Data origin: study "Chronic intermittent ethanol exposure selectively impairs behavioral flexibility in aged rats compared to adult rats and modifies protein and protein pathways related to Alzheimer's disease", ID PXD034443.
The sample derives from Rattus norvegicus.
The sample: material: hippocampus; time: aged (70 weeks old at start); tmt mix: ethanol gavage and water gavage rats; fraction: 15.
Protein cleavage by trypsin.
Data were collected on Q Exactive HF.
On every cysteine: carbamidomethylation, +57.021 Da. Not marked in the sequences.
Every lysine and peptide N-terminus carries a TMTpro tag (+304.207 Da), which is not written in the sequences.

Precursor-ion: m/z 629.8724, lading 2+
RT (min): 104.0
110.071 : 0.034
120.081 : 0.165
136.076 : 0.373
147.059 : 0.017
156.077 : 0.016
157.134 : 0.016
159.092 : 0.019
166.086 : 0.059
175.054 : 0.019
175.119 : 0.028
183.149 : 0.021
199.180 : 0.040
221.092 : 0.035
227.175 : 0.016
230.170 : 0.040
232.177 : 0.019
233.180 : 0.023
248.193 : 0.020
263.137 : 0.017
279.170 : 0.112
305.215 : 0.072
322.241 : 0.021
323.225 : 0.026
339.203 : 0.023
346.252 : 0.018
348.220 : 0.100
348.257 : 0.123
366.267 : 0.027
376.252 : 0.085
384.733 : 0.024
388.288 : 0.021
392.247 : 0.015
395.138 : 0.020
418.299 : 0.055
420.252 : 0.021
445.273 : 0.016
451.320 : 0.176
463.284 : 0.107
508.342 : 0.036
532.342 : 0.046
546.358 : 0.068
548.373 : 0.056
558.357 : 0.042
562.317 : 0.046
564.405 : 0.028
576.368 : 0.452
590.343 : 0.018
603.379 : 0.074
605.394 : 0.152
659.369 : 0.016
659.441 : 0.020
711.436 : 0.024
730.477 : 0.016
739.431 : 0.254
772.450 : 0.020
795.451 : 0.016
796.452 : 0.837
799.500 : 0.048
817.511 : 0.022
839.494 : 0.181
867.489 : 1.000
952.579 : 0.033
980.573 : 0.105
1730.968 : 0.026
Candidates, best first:
* ASLYGAILF - 99%
PTMs: only the fixed ones
Theoretical neutral mass: 1257.7294 Da
Source protein: Trimeric intracellular cation channel type A (Tmem38a, A6ZIQ8)
Organism: Rattus norvegicus
Precursor neutral mass: 1257.730 Da
Fragment ions:
110.071 : 0.034 none
120.081 : 0.165 Imm-F
136.076 : 0.373 Imm-Y
147.059 : 0.017 none
156.077 : 0.016 none
157.134 : 0.016 none
159.092 : 0.019 none
166.086 : 0.059 y1
175.054 : 0.019 none
175.119 : 0.028 none
183.149 : 0.021 none
199.180 : 0.040 internal IL-CO
221.092 : 0.035 internal YG
227.175 : 0.016 internal IL
230.170 : 0.040 none
232.177 : 0.019 none
233.180 : 0.023 none
248.193 : 0.020 none
263.137 : 0.017 none
279.170 : 0.112 y2
305.215 : 0.072 whole tag
322.241 : 0.021 none
323.225 : 0.026 none
339.203 : 0.023 none
346.252 : 0.018 none
348.220 : 0.100 none
348.257 : 0.123 a1
366.267 : 0.027 none
376.252 : 0.085 b1
384.733 : 0.024 none
388.288 : 0.021 none
392.247 : 0.015 none
395.138 : 0.020 none
418.299 : 0.055 none
420.252 : 0.021 none
445.273 : 0.016 b2-H2O
451.320 : 0.176 none
463.284 : 0.107 b2
508.342 : 0.036 none
532.342 : 0.046 none
546.358 : 0.068 none
548.373 : 0.056 a3
558.357 : 0.042 b3-H2O
562.317 : 0.046 none
564.405 : 0.028 none
576.368 : 0.452 b3
590.343 : 0.018 none
603.379 : 0.074 none
605.394 : 0.152 none
659.369 : 0.016 none
659.441 : 0.020 none
711.436 : 0.024 a4
730.477 : 0.016 none
739.431 : 0.254 b4
772.450 : 0.020 none
795.451 : 0.016 none
796.452 : 0.837 b5
799.500 : 0.048 none
817.511 : 0.022 none
839.494 : 0.181 a6
867.489 : 1.000 b6
952.579 : 0.033 a7
980.573 : 0.105 b7
1730.968 : 0.026 none